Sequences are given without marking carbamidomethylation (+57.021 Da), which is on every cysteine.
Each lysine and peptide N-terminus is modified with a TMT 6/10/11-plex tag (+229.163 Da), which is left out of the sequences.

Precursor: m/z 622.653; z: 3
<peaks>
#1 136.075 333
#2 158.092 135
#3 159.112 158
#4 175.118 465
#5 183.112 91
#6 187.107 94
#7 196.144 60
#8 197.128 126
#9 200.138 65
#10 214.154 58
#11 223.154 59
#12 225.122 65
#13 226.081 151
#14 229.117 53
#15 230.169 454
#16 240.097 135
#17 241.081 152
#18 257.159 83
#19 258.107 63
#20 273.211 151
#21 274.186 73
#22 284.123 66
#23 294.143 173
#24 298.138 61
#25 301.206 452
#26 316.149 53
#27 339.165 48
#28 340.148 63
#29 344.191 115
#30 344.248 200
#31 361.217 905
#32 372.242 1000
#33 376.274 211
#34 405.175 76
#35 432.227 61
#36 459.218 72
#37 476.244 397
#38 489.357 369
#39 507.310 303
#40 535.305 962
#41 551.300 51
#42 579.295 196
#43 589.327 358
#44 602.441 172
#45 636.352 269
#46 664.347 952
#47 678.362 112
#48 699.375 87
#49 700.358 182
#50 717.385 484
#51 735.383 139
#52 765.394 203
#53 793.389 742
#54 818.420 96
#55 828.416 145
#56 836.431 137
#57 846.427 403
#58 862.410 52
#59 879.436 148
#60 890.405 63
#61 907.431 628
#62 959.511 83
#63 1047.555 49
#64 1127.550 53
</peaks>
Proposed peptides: {"AAYEENLEQLDSVR": "99%"}
Bonds covered: 13 of 13
Observed mass: 1864.937 Da
Residues the ladder does not order: none
Labelled peaks:
<peaks>
#1 136.075 333 immonium Y
#2 158.092 135 y1-NH3
#3 159.112 158 int(SV-CO)
#4 175.118 465 y1
#5 183.112 91 ?
#6 187.107 94 int(SV)
#7 196.144 60 ?
#8 197.128 126 ?
#9 200.138 65 ?
#10 214.154 58 ?
#11 223.154 59 ?
#12 225.122 65 ?
#13 226.081 151 ?
#14 229.117 53 int(LD)
#15 230.169 454 intact tag
#16 240.097 135 int(EQ-H2O)
#17 241.081 152 ?
#18 257.159 83 y2-NH3
#19 258.107 63 int(EQ)
#20 273.211 151 a1
#21 274.186 73 y2
#22 284.123 66 ?
#23 294.143 173 ?
#24 298.138 61 int(LDS-H2O)
#25 301.206 452 b1
#26 316.149 53 int(LDS)
#27 339.165 48 ?
#28 340.148 63 ?
#29 344.191 115 y3-NH3
#30 344.248 200 a2
#31 361.217 905 y3
#32 372.242 1000 b2
#33 376.274 211 ?
#34 405.175 76 ?
#35 432.227 61 ?
#36 459.218 72 y4-NH3
#37 476.244 397 y4
#38 489.357 369 ?
#39 507.310 303 a3
#40 535.305 962 b3
#41 551.300 51 ?
#42 579.295 196 ?
#43 589.327 358 y5
#44 602.441 172 ?
#45 636.352 269 a4
#46 664.347 952 b4
#47 678.362 112 ?
#48 699.375 87 y6-H2O
#49 700.358 182 y6-NH3
#50 717.385 484 y6
#51 735.383 139 ?
#52 765.394 203 a5
#53 793.389 742 b5
#54 818.420 96 ?
#55 828.416 145 y7-H2O
#56 836.431 137 ?
#57 846.427 403 y7
#58 862.410 52 ?
#59 879.436 148 a6
#60 890.405 63 b6-NH3
#61 907.431 628 b6
#62 959.511 83 y8
#63 1047.555 49 ?
#64 1127.550 53 ?
</peaks>

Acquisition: Seasonal, sex-specific whole-body proteome dynamics of the winter-reproducing Lake Baikal amphipod Eulimnogammarus verrucosus were studied in field-collected adults sampled in September, November, December, January and June. Animals were multiplexed with TMT 10-plex labelling. Conditions of this sample: organism: Eulimnogammarus verrucosus; material: whole body; setting: lake littoral, field collected. Peptides were generated by digestion with trypsin. MS instrument: Q Exactive HF. The software merged each recognised isotope cluster into one peak at charge 1.